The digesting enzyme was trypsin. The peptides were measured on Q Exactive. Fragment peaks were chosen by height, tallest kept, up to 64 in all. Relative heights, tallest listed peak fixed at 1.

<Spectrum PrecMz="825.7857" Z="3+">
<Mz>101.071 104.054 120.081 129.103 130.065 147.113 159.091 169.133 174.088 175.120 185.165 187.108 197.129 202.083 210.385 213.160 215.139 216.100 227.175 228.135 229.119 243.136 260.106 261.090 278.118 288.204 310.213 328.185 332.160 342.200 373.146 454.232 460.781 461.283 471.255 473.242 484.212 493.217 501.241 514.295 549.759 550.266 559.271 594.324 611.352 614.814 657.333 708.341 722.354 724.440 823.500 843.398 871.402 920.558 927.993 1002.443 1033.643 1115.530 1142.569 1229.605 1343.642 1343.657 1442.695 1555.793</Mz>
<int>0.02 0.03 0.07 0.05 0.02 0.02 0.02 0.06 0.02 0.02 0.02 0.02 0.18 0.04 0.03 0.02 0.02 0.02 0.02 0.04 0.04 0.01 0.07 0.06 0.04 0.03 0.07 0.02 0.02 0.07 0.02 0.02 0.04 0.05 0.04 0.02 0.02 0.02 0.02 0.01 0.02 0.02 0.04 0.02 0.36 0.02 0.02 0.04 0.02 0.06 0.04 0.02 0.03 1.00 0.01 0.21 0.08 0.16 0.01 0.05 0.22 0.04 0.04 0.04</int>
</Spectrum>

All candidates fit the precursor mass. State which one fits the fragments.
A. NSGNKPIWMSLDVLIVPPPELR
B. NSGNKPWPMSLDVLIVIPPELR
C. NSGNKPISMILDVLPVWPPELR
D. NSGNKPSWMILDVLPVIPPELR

The answer is NSGNKPSWMILDVLPVIPPELR, option D.

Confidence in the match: 99%
Peak assignments:
* 104.054 = M immonium
* 159.091 = W immonium
* 169.133 = int(PV-CO)
* 174.088 = a2
* 175.120 = y1
* 185.165 = int(VL-CO)
* 197.129 = int(PV)
* 202.083 = b2
* 213.160 = int(VL)
* 215.139 = int(EL-CO)
* 227.175 = int(IL)
* 229.119 = int(LD)
* 243.136 = int(EL)
* 288.204 = y2
* 310.213 = int(VLP)
* 328.185 = int(LDV)
* 342.200 = int(ILD)
* 373.146 = b4
* 460.781 = y8²⁺
* 461.283 = y8²⁺ iso1
* 473.242 = int(MILD)
* 484.212 = b5-NH3
* 493.217 = b9-NH3²⁺
* 501.241 = b5
* 514.295 = y4
* 549.759 = b10-NH3²⁺
* 594.324 = y5-NH3
* 611.352 = y5
* 614.814 = b11²⁺
* 724.440 = y6
* 823.500 = y7
* 871.402 = b8
* 920.558 = y8
* 1002.443 = b9
* 1033.643 = y9
* 1115.530 = b10
* 1343.642 = b12
* 1442.695 = b13
* 1555.793 = b14